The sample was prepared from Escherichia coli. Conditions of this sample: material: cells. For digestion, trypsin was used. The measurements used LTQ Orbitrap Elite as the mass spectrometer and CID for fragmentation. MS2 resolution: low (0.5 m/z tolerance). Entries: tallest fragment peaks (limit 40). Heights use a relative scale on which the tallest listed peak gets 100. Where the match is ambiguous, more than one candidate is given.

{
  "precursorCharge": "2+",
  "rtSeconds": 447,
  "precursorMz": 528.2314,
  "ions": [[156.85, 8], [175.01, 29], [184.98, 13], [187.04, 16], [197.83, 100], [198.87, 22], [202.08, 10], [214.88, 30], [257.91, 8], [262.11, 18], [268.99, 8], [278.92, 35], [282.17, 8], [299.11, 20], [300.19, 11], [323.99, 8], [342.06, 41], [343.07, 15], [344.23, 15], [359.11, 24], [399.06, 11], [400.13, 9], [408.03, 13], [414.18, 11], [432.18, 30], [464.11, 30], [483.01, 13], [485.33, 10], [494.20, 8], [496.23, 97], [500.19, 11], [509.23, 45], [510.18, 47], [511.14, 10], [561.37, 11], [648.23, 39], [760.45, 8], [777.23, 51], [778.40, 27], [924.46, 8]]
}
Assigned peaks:
777.23,y6
648.23,y5
278.92,b2
432.18,y3
778.40,y6 M+1
408.03,b3
414.18,y3-H2O
924.46,y7
Rank 1: MM[+15.9949]ESEREK (85%); alternatively M[+15.9949]MESEREK (15%)
Localization is not certain.
Elemental formula: C40H70N12O17S2
Monoisotopic mass: 1054.4423 Da
Precursor mass error: +5.6 ppm
Share of listed intensity explained: 23%
Bond coverage: 4 of 7
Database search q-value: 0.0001
Source protein: Chaperone protein ClpB (clpB, P63285)
Protein positions: 551-558
Taxon: Escherichia coli
Observed mass: 1054.448 Da